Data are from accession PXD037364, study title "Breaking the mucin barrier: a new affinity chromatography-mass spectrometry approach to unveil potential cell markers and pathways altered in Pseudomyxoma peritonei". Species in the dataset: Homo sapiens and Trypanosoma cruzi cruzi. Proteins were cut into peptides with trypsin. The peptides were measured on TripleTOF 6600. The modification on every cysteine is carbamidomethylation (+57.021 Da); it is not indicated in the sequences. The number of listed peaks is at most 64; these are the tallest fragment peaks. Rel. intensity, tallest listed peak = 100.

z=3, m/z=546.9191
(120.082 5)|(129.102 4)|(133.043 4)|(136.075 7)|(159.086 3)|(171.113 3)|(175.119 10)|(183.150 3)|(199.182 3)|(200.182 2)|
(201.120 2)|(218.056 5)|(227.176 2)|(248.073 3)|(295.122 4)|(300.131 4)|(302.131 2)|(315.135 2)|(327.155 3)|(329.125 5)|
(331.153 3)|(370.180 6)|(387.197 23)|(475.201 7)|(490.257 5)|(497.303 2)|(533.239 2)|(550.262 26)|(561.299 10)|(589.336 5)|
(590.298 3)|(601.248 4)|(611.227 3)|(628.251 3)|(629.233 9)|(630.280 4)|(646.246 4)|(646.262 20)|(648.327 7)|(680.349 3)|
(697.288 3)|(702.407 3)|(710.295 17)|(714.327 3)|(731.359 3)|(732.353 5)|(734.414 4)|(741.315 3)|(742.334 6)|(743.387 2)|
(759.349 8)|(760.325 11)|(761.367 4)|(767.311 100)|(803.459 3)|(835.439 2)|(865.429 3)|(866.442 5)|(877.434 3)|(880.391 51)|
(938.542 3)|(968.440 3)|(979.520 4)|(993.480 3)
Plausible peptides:
- CSVQNGLLGCYPDR: 0.99
PTMs: only the fixed ones
Molecular formula: C67H107N21O23S2
Error: +3.9 ppm
Matched intensity: 68%
Bond coverage: 9 of 13
Residues the ladder does not order: C1-S2, V3-Q4, N5-G6, P12-D13
Matched peaks: a1 at 133.043 | immonium Y at 136.075 | internal-GL at 171.113 | y1 at 175.119 | internal-LL-CO at 199.182 | internal-LL at 227.176 | b2 at 248.073 | internal-QNG at 300.131 | b3-H2O at 329.125 | y3-NH3 at 370.180 | y3 at 387.197 | b4 at 475.201 | y4-NH3 at 533.239 | y4 at 550.262 | b6-H2O at 628.251 | b6-NH3 at 629.233 | b6 at 646.262 | y5 at 710.295 | b7-NH3 at 742.334 | b7 at 759.349 | y6 at 767.311 | y7 at 880.391 | y8 at 993.480